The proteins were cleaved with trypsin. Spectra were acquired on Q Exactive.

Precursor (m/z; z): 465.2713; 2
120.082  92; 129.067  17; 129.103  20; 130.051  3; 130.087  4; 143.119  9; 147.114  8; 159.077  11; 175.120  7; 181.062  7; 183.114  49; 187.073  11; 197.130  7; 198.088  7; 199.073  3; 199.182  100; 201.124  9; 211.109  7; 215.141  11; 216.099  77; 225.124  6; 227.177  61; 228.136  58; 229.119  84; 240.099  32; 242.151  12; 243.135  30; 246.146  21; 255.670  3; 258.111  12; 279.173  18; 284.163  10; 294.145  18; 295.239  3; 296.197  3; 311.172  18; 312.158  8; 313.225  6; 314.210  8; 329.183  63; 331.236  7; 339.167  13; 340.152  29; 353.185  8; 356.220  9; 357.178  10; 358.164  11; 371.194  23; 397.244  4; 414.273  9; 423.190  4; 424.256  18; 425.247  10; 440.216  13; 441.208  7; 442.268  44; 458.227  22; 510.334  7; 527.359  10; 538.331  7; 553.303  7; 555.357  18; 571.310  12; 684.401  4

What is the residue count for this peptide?
Residue count: 8.

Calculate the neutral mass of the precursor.
Evaluating 2 × (m/z − 1.00728) gives 928.528 Da.

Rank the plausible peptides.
{"IISQLEQV": "95%"}

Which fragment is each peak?
199.182 is a2; 229.119 is y2-NH3; 329.183 is int. ISQ; 227.177 is b2; 228.136 is y2-H2O; 442.268 is b4; 371.194 is int. QLE; 458.227 is int. SQLE; 246.146 is y2; 424.256 is b4-H2O; 311.172 is int. ISQ-H2O; 555.357 is b5; 358.164 is y3-NH3; 357.178 is y3-H2O; 425.247 is b4-NH3; 527.359 is a5; 414.273 is a4; 314.210 is b3; 353.185 is int. QLE-H2O; 538.331 is b5-NH3; 684.401 is b6; 296.197 is b3-H2O

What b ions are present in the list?
b2, b3, b4, b5 and b6.

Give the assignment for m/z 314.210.
m/z 314.210 is due to b3, that is, the first 3 residues (IIS), charge 1+.